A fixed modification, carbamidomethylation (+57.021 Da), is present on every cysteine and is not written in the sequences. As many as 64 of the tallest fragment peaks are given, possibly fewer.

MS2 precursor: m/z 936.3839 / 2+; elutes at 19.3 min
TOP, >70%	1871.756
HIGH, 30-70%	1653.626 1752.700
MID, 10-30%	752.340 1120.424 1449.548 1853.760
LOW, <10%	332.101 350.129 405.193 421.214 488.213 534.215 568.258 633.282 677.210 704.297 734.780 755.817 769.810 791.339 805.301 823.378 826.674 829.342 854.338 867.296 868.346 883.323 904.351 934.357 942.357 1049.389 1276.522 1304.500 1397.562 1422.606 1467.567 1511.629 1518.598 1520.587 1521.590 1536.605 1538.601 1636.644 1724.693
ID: SEDTEDKEDAPSYADVT (99%)
Chemical formula: C76H114N18O37
Calculated mass: 1870.7592 Da
Precursor mass error: -3.2 ppm
Backbone bonds with an ion: 8 of 16
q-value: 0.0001
Source protein: SPX domain-containing protein (PDIGIT_LOCUS4102, A0A9W4U7U1)
Protein's organism: Periconia digitata
Observed mass: 1870.753 Da
Peptide ends: one end was not made by the enzyme
Fragment assignments: [(405.193, "y4"), (534.215, "int. PSYAD"), (568.258, "y5"), (633.282, "int. PSYADV"), (752.340, "y7"), (769.810, "b14^2"), (823.378, "y8"), (868.346, "b16-NH3^2"), (934.357, "b8"), (1049.389, "b9"), (1120.424, "b10"), (1304.500, "b12"), (1449.548, "b13-H2O"), (1467.567, "b13"), (1520.587, "b14-H2O"), (1521.590, "b14-NH3"), (1538.601, "b14"), (1653.626, "b15"), (1724.693, "a16"), (1752.700, "b16"), (1871.756, "parent")]

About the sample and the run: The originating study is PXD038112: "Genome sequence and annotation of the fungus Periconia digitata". Sample source (organism): Periconia digitata. Recorded for this sample: strain: Y3 (CNCM I-4278); material: mycelium. Protein digestion was performed with trypsin. Instrument | timsTOF Pro.